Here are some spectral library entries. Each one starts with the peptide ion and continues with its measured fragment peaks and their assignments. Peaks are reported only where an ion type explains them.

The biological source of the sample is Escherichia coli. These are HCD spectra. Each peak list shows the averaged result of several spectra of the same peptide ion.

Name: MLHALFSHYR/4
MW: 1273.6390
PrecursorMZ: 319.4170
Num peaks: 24
104.054 491 Imm-M
110.072 999 Imm-H
120.082 817 Imm-F
136.077 77 Imm-Y
157.134 311 internal-AL-CO
175.120 242 y1
185.129 105 internal-AL
209.104 141 internal-HA
223.156 106 internal-LH-CO
238.125 358 y3++
251.152 235 internal-LH
281.642 249 y4++
338.183 601 y2
344.180 559 y8+++
355.176 336 y5++
381.875 66 y9+++
411.719 102 y6++
447.237 109 y7++
475.243 271 y3
515.767 71 y8++
544.266 68 y4-H2O
562.276 442 y4
709.345 330 y5
822.430 70 y6
Probability correct: 0.99